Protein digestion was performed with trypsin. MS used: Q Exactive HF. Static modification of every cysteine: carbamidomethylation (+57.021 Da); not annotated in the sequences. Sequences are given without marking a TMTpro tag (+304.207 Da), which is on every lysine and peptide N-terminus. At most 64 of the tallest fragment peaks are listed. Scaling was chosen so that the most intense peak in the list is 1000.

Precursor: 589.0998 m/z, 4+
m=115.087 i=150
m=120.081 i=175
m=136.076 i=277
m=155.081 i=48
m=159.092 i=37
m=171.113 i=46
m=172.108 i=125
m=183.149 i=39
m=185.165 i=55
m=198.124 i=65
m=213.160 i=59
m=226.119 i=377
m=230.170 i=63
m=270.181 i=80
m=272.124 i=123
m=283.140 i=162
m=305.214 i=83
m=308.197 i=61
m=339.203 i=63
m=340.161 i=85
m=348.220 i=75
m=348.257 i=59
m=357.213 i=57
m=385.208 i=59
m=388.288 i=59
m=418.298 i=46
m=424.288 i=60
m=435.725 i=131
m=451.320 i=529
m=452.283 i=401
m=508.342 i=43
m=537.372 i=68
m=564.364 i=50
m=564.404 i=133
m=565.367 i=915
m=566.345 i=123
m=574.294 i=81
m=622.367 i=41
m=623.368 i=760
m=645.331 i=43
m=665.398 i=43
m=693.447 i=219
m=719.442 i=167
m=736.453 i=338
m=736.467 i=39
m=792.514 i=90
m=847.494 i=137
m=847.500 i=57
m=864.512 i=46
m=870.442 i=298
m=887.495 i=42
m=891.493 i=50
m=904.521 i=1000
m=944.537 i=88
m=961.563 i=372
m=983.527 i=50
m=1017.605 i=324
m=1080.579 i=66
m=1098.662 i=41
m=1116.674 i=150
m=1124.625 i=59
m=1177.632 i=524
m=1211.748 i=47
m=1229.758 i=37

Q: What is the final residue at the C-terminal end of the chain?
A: That is lysine (K).

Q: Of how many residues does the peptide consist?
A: Number of residues: 16.

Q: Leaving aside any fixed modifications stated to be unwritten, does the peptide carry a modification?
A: No, none to report.

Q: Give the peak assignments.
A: 451.32: y1 +K, 566.35: y2 +D, 623.37: y3 +G, 736.45: y4 +I, 864.51: y5 +Q, 961.56: y6 +P, 1124.63: y7 +Y, 452.28: b1 +F, 565.37: b2 +L, 719.44: b4 +PG, 847.50: b5 +Q, 904.52: b6 +G, 1017.61: b7 +L, 1116.67: b8 +V, 1229.76: b9 +L, 944.54: y6-17, 887.50: b6-17, 1098.66: b8-18, 1211.75: b9-18, 424.29: a1, 537.37: a2, 155.08: internal-PG, 171.11: internal-GL, 185.17: internal-LV-28, 198.12: internal-PQ-28, 213.16: internal-LV, 226.12: internal-PQ, 270.18: internal-GLV, 283.14: internal-PGQ, 339.20: internal-PQI, 340.16: internal-PGQG, 120.08: imm F, 136.08: imm Y, 305.21: tag ion

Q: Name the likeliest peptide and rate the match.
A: FLPGQGLVLYPQIGDK
Estimated probability: 0.99

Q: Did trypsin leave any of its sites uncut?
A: No missed cleavages.

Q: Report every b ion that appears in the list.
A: b1, b2, b4, b5, b6, b7, b8 and b9.

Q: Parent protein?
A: Ephrin-B2 (Efnb2, A6IWT6), residues 45 to 60.